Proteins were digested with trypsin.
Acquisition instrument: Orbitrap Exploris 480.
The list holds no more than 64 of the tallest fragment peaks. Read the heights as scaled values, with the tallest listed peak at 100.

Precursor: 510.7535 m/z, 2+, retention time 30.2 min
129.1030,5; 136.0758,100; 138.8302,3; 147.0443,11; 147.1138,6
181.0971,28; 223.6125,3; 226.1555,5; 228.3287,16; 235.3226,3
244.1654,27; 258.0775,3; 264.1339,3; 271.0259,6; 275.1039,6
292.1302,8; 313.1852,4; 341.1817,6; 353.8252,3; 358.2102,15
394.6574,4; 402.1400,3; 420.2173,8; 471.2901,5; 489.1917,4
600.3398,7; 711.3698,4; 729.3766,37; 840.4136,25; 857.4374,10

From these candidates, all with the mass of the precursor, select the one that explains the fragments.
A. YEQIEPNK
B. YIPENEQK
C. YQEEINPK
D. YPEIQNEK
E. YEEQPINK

Candidate C, YQEEINPK.

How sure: firm
Identified fragments: 129.10 y1-H2O; 136.08 imm Y; 147.11 y1; 226.16 y2-H2O; 244.17 y2; 264.13 a2; 275.10 b2-NH3; 292.13 b2; 341.18 y3-NH3; 358.21 y3; 420.22 y7-H2O++; 471.29 y4; 600.34 y5; 711.37 y6-H2O; 729.38 y6; 840.41 y7-NH3; 857.44 y7